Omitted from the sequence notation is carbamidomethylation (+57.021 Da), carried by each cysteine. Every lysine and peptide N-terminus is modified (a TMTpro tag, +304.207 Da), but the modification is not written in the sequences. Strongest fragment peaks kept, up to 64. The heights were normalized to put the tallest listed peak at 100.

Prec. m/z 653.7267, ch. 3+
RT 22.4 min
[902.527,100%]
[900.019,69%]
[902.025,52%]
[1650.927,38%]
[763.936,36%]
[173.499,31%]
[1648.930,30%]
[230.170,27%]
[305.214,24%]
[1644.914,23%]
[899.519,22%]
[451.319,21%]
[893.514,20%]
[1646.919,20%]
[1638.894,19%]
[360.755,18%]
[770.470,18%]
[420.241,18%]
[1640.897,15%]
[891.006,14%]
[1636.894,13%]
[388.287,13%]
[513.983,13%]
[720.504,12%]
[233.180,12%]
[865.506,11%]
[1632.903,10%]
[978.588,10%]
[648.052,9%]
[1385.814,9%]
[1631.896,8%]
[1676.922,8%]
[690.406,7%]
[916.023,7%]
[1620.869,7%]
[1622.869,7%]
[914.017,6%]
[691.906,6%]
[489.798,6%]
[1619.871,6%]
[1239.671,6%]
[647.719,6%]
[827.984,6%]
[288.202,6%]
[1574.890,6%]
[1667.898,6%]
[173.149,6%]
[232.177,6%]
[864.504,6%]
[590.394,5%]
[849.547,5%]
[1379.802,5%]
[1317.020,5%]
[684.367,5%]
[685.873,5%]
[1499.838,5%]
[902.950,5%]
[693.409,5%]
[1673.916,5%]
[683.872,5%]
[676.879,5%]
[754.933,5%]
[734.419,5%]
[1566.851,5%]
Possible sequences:
- DKEEEIRK | 0.99
Modifications: only the fixed ones; Calculated mass: 1958.1618 Da; Precursor error: -1.8 ppm; Bond coverage: 6 of 7; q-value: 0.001; Neutral mass: 1958.158 Da
Identified fragments: {"451.319": "y1", "720.504": "y3", "360.755": "y3^2", "849.547": "y4", "978.588": "y5", "489.798": "y5^2", "770.470": "y7^2", "513.983": "y7^3", "420.241": "b1", "1239.671": "b5", "676.879": "b6^2", "754.933": "b7^2", "590.394": "y2-NH3", "647.719": "p-H2O^3", "648.052": "p-NH3^3", "305.214": "intact tag"}

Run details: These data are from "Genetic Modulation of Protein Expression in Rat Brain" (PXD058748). Derived from Rattus norvegicus. Sample conditions: material: whole brain. Digested with trypsin. Instrument: Orbitrap Fusion (fragmentation by HCD).